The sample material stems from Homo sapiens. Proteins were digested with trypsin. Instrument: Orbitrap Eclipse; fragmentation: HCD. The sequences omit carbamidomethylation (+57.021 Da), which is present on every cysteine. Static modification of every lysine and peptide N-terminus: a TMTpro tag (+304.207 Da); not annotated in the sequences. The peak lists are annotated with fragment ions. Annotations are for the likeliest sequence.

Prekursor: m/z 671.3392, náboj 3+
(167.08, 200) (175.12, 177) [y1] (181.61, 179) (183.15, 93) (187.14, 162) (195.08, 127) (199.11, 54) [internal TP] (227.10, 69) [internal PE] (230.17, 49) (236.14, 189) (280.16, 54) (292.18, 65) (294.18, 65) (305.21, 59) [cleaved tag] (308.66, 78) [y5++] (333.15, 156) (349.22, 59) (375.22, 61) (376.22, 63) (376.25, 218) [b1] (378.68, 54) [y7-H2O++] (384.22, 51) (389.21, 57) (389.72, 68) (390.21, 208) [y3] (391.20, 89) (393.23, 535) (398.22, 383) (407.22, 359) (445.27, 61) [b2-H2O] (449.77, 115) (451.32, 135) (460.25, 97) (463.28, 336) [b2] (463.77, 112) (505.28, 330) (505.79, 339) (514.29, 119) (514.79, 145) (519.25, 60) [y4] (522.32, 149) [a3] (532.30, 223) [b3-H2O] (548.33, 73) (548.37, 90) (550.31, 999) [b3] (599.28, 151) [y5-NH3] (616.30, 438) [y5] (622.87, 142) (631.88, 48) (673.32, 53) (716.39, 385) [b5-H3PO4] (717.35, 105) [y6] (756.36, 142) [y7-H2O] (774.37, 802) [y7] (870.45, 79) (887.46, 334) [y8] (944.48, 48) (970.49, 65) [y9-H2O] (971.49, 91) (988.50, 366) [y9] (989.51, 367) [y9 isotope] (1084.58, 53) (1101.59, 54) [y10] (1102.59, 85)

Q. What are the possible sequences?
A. ASSPS[Phospho]PLTIGTPESQR
Reliability: 98%

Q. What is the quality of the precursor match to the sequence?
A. Calculated m/z 671.3389 implies an error of +0.5 ppm.

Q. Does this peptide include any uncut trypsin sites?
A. None.

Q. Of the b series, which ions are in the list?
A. b1, b2 and b3.